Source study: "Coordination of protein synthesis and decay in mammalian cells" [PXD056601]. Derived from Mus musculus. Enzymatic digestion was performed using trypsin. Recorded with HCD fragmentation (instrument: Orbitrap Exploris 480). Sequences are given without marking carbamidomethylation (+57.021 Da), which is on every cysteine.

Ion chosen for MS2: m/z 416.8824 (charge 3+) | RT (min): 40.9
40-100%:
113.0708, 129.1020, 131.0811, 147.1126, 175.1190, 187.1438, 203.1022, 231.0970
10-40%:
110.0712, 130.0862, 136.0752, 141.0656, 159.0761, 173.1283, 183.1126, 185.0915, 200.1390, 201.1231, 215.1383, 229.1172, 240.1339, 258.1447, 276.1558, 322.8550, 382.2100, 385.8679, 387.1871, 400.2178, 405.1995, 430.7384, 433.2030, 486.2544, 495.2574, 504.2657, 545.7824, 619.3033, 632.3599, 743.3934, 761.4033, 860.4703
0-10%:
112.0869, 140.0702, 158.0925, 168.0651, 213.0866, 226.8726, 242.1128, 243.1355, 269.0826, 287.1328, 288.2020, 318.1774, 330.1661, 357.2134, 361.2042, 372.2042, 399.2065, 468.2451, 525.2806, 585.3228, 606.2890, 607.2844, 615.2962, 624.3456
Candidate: GTTEVEKVEEK - 0.99
Monoisotopic mass: 1247.6245 Da
Precursor error: +0.7 ppm
Matched intensity: 56%
Backbone bonds with an ion: 9 of 10
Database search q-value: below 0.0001
Protein: Chromodomain-helicase-DNA-binding protein 4 (Chd4, Q6PDQ2)
Location: 1640-1650
Neutral mass: 1247.625 Da
Residues whose order the peaks leave open: G1-T2
What each peak is: [(147.1126, "y1+"), (276.1558, "y2+"), (405.1995, "y3+"), (203.1022, "y3++"), (504.2657, "y4+"), (632.3599, "y5+"), (761.4033, "y6+"), (860.4703, "y7+"), (430.7384, "y7++"), (495.2574, "y8++"), (545.7824, "y9++"), (159.0761, "b2+"), (129.1020, "y1-H2O+"), (130.0862, "y1-NH3+"), (258.1447, "y2-H2O+"), (387.1871, "y3-H2O+"), (486.2544, "y4-H2O+"), (743.3934, "y6-H2O+"), (141.0656, "b2-H2O+"), (242.1128, "b3-H2O+"), (131.0811, "a2+"), (201.1231, "int. EV-CO"), (213.0866, "int. TE-H2O"), (229.1172, "int. EV"), (231.0970, "int. TE"), (330.1661, "int. TEV"), (357.2134, "int. VEK")]